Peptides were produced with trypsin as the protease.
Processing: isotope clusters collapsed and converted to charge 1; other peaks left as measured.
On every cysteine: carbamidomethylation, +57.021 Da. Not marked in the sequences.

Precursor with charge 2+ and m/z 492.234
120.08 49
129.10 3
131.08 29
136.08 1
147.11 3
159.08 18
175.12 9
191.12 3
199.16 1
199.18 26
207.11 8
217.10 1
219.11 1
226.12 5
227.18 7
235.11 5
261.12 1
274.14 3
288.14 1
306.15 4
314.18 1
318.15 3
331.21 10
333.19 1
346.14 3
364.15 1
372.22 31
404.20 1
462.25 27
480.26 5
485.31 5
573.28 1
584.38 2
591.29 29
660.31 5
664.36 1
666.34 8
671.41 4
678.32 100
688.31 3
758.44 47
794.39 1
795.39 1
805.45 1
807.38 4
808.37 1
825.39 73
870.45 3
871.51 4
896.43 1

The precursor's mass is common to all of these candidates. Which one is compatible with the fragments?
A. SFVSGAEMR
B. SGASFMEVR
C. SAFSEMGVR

Answer: C (SAFSEMGVR). How many b and y ions match? 3 for A, 2 for B and 9 for C.

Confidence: almost certain, 99%
Annotation:
* 678.32 = y6+
* 825.39 = y7+
* 120.08 = Imm-F
* 591.29 = y5+
* 131.08 = a2+
* 462.25 = y4+
* 159.08 = b2+
* 331.21 = y3+
* 175.12 = y1+
* 207.11 = internal FS-CO
* 235.11 = internal FS
* 660.31 = y6-H2O+
* 306.15 = b3+
* 807.38 = y7-H2O+
* 191.12 = internal AF-CO
* 346.14 = internal FSE-H2O
* 896.43 = y8+
* 288.14 = b3-H2O+
* 364.15 = internal FSE
* 404.20 = y7-H2O++
* 219.11 = internal AF
* 808.37 = y7-NH3+
* 314.18 = y3-NH3+
* 573.28 = y5-H2O+
* 217.10 = internal FS-H2O